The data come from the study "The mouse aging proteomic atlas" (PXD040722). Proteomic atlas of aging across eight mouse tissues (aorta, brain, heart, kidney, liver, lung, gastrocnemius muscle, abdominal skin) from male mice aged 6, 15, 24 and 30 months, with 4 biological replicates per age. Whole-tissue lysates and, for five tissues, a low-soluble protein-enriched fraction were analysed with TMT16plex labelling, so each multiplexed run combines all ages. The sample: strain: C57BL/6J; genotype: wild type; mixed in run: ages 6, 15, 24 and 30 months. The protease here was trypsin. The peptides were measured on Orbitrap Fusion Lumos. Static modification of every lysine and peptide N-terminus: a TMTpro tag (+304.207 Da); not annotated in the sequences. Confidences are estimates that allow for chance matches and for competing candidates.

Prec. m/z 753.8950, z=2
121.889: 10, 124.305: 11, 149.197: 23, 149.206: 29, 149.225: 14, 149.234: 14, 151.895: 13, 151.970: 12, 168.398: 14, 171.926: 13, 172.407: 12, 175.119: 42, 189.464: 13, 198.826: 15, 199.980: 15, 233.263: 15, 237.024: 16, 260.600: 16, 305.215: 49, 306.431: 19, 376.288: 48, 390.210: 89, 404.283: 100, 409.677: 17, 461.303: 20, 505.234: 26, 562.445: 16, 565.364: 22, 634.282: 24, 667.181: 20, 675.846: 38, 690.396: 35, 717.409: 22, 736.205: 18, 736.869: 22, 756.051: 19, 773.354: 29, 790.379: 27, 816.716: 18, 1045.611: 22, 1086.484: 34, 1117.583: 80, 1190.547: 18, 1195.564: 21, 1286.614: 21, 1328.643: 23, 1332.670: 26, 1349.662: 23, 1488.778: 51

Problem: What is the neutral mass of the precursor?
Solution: 1505.775 Da. Working: subtract the proton mass 1.00728 from the m/z, then multiply by 2.

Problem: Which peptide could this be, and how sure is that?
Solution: VPTDREDSQR [confident, 99%]

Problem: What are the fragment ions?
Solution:
y1	175.119
intact tag	305.215
a1	376.288
y3	390.210
b1	404.283
y4	505.234
y5	634.282
b4	717.409
y6-NH3	773.354
y6	790.379
y9-NH3	1086.484
b7	1117.583
b9	1332.670

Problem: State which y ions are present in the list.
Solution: y1, y3, y4, y5 and y6.

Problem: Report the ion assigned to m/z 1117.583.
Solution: m/z 1117.583 corresponds to b7, i.e. the first 7 residues (VPTDRED), charge 1+.

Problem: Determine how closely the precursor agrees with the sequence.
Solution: The calculated m/z comes out at 753.8952, for an error of -0.3 ppm.